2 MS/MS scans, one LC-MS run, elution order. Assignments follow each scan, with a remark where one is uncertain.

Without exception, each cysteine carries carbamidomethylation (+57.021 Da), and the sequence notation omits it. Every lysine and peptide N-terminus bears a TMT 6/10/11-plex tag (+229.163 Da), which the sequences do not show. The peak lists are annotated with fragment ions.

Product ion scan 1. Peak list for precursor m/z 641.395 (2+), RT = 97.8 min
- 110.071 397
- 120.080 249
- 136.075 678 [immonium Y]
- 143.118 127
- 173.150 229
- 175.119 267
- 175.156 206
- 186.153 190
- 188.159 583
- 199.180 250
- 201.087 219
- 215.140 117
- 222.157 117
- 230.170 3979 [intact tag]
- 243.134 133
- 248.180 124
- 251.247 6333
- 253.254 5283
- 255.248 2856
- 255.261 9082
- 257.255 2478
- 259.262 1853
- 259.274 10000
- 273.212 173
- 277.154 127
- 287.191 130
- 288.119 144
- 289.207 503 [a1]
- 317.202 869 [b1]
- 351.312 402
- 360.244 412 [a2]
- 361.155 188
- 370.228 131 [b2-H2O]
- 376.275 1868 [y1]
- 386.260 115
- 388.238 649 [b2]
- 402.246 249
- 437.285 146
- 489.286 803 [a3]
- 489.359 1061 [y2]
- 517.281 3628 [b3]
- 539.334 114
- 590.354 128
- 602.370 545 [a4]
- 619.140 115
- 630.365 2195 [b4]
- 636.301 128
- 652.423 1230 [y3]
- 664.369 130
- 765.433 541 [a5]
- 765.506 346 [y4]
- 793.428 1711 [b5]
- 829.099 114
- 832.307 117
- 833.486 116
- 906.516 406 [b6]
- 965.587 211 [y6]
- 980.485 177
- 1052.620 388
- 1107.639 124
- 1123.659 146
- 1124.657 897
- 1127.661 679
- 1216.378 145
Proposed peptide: SAEIYIK
Reliability: very likely, 90%
Matched intensity: 32%

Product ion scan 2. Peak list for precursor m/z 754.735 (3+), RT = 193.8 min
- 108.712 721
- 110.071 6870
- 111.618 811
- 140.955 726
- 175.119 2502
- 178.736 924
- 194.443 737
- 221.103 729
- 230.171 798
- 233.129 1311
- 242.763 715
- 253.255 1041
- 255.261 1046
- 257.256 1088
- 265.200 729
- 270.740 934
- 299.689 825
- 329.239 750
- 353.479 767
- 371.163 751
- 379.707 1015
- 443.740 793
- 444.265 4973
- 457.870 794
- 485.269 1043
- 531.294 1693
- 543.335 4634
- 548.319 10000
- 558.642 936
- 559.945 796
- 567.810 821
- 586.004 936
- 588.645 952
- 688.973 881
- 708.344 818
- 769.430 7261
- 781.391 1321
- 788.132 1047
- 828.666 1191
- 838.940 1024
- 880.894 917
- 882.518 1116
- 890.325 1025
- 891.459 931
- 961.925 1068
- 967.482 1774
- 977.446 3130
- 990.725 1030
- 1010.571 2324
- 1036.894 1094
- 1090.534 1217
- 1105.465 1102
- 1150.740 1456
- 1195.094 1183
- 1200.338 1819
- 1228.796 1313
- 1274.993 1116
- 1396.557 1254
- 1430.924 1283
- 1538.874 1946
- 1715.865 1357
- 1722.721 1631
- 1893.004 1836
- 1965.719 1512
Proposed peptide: no confident match

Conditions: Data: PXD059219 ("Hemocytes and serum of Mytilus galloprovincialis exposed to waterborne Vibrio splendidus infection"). The analysed material came from Mytilus galloprovincialis. Hemolymph pools centrifuged into hemocytes and serum; urea/thiourea/CHAPS lysis, acetone precipitation, TCEP/IAA, trypsin digestion; TMT-10plex labelling (5 control, 5 infected), high-pH reversed-phase fractionation into 8 fractions; nanoLC-MS/MS on LTQ-Orbitrap Elite. Digestion was done with trypsin. The data come from LTQ Orbitrap Elite.